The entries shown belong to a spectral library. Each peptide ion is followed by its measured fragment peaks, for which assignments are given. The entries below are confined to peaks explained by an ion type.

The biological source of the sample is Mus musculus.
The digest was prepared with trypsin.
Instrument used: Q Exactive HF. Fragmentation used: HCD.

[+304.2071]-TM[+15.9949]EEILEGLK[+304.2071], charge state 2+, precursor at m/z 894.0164
305.215;23 whole tag
378.269;10 a1
406.264;32 b1
451.322;73 y1
489.302;12 b2-CH4SO
553.301;3 b2
564.406;16 y2
618.346;17 b3-CH4SO
621.429;83 y3
682.344;8 b3
732.463;11 y4-H2O
747.389;67 b4-CH4SO
750.473;50 y4
783.391;6 a4
811.388;28 b4
860.473;55 b5-CH4SO
862.016;100 prec-CH4SO++
863.557;48 y5
924.473;21 b5
973.558;35 b6-CH4SO
976.644;14 y6
1037.558;12 b6
1102.601;43 b7-CH4SO
1105.683;10 y7
1159.625;25 b8-CH4SO
1166.601;13 b7
1223.622;8 b8
1234.724;7 y8
1272.708;13 b9-CH4SO
1317.766;7 y9-CH4SO
Confidence: confident, 99%

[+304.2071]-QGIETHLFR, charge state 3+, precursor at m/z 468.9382
102.056;15 imm. E
110.072;52 imm. H
112.088;3 imm. R-NH3
120.082;3 imm. F
158.093;6 y1-NH3
175.120;29 y1
211.120;3 internal TH-CO
221.104;2 internal TH-H2O
223.156;8 internal HL-CO
233.166;5 internal LF-CO
239.115;13 internal TH
251.151;11 internal HL
261.161;3 internal LF
286.670;24 y4++
305.162;6 y2-NH3
305.215;8 whole tag
322.189;27 y2
337.194;6 y5++
350.147;10 internal ETH-H2O
352.199;9 internal THL
368.158;8 internal ETH
392.710;5 y6-H2O++
405.280;5 a1
418.247;4 y3-NH3
433.275;37 b1
435.273;53 y3
462.302;4 a2
473.270;4 b2-NH3
481.243;4 internal IETH
490.297;100 b2
555.307;5 y4-NH3
572.333;35 y4
575.387;17 a3
603.382;26 b3
655.371;3 y5-H2O
673.381;36 y5
704.430;4 a4
732.425;17 b4
784.414;14 y6-H2O
802.425;37 y6
815.462;5 b5-H2O
833.474;7 b5
915.509;3 y7
954.520;3 y8-H2O
972.531;19 y8
Confidence: confident, 99%

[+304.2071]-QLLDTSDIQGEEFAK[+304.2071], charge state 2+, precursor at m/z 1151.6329
433.275;53 b1
451.323;100 y1
522.360;45 y2
546.361;51 b2
669.431;27 y3
984.534;39 y6
1077.583;51 b7
Confidence: confident, 99%